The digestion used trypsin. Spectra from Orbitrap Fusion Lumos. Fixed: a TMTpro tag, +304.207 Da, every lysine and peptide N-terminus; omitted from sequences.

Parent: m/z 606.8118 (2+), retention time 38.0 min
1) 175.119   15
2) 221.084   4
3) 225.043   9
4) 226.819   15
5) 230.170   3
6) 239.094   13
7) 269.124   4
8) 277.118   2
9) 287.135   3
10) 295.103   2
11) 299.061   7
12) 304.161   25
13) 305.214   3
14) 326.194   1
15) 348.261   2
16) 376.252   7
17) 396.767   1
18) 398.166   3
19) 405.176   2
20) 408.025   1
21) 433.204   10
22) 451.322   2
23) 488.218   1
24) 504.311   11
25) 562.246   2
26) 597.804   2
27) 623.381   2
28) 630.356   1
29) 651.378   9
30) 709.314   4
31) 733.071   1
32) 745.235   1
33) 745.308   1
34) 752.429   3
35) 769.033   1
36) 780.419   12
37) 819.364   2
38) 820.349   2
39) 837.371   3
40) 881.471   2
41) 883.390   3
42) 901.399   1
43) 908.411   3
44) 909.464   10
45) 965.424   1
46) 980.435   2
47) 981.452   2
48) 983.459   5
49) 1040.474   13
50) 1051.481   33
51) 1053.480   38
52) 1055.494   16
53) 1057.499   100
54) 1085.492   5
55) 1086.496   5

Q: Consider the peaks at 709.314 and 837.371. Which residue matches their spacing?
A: The distance between the peaks is 128.057, which fits the residue mass of glutamine (Q), 128.059.

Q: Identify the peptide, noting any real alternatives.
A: AQFEEER - very high

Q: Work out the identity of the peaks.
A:
175.119 → y1 +R
304.161 → y2 +E
433.204 → y3 +E
562.246 → y4 +E
709.314 → y5 +F
837.371 → y6 +Q
376.252 → b1 +A
504.311 → b2 +Q
651.378 → b3 +F
780.419 → b4 +E
909.464 → b5 +E
287.135 → y2-NH3
819.364 → y6-H2O
820.349 → y6-NH3
348.261 → a1
623.381 → a3
752.429 → a4
881.471 → a5
597.804 → p-H2O(2+)
405.176 → int(QFE)
305.214 → cleaved tag

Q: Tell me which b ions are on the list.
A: b1, b2, b3, b4 and b5.

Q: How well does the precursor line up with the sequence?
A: theoretical_mz=606.8126; error=-1.4 ppm.